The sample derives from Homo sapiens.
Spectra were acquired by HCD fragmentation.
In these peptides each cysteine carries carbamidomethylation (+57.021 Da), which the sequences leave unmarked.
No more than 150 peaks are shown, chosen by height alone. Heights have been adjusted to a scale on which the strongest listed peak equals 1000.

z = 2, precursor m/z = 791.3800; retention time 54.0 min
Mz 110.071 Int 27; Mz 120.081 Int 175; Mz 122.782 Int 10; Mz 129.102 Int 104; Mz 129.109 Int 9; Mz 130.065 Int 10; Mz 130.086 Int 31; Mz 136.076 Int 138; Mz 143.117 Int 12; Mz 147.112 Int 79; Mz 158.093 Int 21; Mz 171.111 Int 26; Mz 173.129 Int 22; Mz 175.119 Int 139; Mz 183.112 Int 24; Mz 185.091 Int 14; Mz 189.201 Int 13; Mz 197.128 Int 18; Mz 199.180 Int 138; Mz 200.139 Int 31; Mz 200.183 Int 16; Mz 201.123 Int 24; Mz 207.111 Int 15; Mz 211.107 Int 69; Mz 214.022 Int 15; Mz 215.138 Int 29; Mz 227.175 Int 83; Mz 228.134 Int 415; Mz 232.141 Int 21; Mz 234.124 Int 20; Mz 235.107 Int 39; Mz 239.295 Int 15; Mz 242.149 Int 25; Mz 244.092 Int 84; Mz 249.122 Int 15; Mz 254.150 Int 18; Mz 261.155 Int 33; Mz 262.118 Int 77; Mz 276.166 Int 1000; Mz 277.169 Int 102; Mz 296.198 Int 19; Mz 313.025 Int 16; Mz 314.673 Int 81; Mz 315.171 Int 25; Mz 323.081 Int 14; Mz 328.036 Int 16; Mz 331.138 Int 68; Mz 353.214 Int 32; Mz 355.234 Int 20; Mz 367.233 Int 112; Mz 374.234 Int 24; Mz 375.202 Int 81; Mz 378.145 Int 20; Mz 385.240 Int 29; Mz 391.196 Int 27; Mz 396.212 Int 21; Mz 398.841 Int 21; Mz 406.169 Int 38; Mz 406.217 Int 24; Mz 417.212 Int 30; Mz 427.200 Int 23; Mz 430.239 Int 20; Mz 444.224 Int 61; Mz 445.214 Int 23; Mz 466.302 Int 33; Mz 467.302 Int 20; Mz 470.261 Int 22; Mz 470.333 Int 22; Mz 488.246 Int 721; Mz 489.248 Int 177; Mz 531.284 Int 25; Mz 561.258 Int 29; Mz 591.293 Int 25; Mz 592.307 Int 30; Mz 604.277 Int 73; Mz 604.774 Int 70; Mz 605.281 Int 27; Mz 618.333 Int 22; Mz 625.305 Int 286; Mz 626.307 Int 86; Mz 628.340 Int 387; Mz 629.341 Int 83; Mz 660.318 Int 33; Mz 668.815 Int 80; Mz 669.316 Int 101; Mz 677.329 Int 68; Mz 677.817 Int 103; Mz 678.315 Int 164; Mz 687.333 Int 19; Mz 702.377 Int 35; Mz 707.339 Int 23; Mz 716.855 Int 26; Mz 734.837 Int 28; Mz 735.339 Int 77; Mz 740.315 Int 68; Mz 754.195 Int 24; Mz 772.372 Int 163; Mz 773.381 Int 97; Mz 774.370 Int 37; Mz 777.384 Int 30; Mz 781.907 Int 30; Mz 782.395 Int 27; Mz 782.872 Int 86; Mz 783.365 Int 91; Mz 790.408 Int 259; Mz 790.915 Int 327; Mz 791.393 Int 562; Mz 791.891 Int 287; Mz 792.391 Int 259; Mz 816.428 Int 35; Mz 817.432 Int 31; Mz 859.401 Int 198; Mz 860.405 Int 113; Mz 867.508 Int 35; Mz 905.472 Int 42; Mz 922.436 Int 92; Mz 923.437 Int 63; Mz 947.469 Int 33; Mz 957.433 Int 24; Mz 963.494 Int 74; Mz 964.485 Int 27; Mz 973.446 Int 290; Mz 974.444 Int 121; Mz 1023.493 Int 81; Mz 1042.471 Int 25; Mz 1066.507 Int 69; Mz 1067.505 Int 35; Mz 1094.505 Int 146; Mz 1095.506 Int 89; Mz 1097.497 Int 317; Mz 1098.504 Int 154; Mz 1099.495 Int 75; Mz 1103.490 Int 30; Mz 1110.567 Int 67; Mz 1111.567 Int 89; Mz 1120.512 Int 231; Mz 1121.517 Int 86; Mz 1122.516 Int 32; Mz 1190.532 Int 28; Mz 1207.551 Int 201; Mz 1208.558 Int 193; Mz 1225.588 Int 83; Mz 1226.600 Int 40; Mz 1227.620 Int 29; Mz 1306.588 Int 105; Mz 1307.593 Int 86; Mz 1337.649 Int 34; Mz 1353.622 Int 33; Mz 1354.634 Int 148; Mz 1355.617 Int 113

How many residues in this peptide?
The peptide is 13 residues long.

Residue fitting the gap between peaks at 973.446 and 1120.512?
Gap: 147.066 | Match: phenylalanine (F) | Residue mass: 147.068

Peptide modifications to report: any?
No, none.

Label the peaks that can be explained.
y1 +R = 175.119, y2 +T = 276.166, y3 +D = 391.196, y4 +P = 488.246, y5 +H = 625.305, y6 +F = 772.372, y7 +S = 859.401, y8 +N = 973.446, y9 +F = 1120.512, y10 +S = 1207.551, y10²⁺ = 604.277, y11²⁺ +F = 677.817, y12²⁺ +N = 734.837, b2 +LN = 228.134, b3 +F = 375.202, b9 = 1094.505, b11 +PD = 1306.588, y1-NH3 = 158.093, y9-NH3 = 1103.490, y10-NH3 = 1190.532, b2-NH3 = 211.107, b4-H2O = 444.224, b5-H2O = 591.293, a2 = 200.139, a9 = 1066.507, internal FS-CO = 207.111, internal NF-CO = 234.124, internal FS = 235.107, internal NF = 262.118, immonium H = 110.071, immonium F = 120.081, y2 isotope = 277.169, y4 isotope = 489.248, y10²⁺ isotope = 604.774, y10²⁺ 2nd isotope = 605.281, y5 isotope = 626.307, y11²⁺ isotope = 678.315, y6 isotope = 773.381, y7 isotope = 860.405, y8 isotope = 974.444, a9 isotope = 1067.505, b9 isotope = 1095.506, y9 isotope = 1121.517, y9 2nd isotope = 1122.516, y10 isotope = 1208.558, b11 isotope = 1307.593

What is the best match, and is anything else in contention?
LNFSFNSFHPDTR [90%]

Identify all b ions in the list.
b2, b3, b9 and b11.

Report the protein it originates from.
Peroxynitrite isomerase THAP4 (THAP4, Q8WY91), residues 464 to 476.

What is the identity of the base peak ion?
The annotation at m/z 276.166 is y2, which stands for the last 2 residues (TR), charge 1+.

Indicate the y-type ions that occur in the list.
y1, y2, y3, y4, y5, y6, y7, y8, y9, y10, y11 and y12.